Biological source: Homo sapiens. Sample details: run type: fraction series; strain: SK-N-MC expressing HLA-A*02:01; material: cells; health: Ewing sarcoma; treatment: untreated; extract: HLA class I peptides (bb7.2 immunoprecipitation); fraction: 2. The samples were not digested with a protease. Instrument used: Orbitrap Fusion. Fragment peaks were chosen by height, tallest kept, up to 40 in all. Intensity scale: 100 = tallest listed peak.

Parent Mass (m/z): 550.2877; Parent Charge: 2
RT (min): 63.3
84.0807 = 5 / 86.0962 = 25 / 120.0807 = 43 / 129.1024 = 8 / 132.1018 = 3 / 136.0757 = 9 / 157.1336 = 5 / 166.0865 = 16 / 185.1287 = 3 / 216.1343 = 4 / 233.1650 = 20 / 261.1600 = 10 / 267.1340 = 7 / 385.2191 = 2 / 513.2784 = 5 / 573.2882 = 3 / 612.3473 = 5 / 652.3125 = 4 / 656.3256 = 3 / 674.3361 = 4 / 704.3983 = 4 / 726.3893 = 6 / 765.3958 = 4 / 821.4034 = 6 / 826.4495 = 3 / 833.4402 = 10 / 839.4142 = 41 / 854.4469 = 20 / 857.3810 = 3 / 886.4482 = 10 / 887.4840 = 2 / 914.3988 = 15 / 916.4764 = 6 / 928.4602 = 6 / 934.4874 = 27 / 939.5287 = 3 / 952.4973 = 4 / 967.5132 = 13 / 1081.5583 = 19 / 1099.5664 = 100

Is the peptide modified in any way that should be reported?
No, there is none to report.

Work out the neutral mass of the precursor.
1098.561 Da. Working: subtract the proton mass 1.00728 from the m/z, then multiply by 2.

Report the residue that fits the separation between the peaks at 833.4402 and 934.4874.
The interval measures 101.0472 and matches threonine (T), residue mass 101.0477.

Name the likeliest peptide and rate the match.
FLSKVEETF [0.99]

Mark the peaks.
imm K-NH3 = 84.0807, imm L/I = 86.0962, imm F = 120.0807, y1 = 166.0865, internal SK = 216.1343, a2 = 233.1650, b2 = 261.1600, y2 = 267.1340, b6 = 704.3983, y7-H2O = 821.4034, b7 = 833.4402, y7 = 839.4142, b8-H2O = 916.4764, b8 = 934.4874, y8 = 952.4973, precursor = 1099.5664

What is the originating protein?
E3 ubiquitin-protein ligase UHRF1 (UHRF1, Q96T88), residues 714 to 722.